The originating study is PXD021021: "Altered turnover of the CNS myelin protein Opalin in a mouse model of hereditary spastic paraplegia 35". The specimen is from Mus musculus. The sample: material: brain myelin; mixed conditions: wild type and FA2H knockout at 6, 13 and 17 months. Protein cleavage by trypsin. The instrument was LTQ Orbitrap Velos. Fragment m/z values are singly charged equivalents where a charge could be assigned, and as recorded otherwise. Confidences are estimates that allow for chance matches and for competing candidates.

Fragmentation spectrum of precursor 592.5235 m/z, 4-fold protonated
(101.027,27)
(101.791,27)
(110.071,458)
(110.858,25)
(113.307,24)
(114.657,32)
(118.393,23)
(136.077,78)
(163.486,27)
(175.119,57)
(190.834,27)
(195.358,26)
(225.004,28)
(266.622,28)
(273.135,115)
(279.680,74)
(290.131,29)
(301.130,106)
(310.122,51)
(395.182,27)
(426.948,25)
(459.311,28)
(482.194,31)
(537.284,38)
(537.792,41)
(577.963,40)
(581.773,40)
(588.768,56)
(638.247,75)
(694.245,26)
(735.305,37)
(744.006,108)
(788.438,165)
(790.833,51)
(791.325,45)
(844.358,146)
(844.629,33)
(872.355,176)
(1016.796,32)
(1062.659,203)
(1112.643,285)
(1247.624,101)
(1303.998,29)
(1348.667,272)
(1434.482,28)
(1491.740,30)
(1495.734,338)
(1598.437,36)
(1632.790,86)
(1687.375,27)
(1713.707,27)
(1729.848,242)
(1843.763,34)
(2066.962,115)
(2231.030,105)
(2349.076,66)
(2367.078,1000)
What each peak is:
| m/z | ion |
|---|---|
| 175.119 | y1 |
| 279.680 | y4²⁺ |
| 788.438 | y6 |
| 537.284 | y9²⁺ |
| 1247.624 | y10 |
| 1348.667 | y11 |
| 1495.734 | y12 |
| 1632.790 | y13 |
| 1729.848 | y14 |
| 2066.962 | y16 |
| 744.006 | y17³⁺ |
| 301.130 | b2 |
| 638.247 | b4 |
| 735.305 | b5 |
| 872.355 | b6 |
| 273.135 | a2 |
| 844.358 | a6 |
| 2367.078 | p |
| 110.071 | H immonium |
| 136.077 | Y immonium |
Proposed sequence: HYC(+71.04)YPHFTC(+71.04)AVDTENIRR
Probability correct: 0.99
Not ruled out: n/a
Modifications: propionamide on C3 and propionamide on C9
Molecular formula: C103H151N31O30S2
Calculated mass: 2366.0685 Da
Error: -1.5 ppm
Share of listed intensity explained: 69%
Cleavages seen: 11 of 17
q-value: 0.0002
Precursor neutral mass: 2366.065 Da
Order not fixed by the main ion series: C3-Y4, A10-D12, T13-E14, N15-R17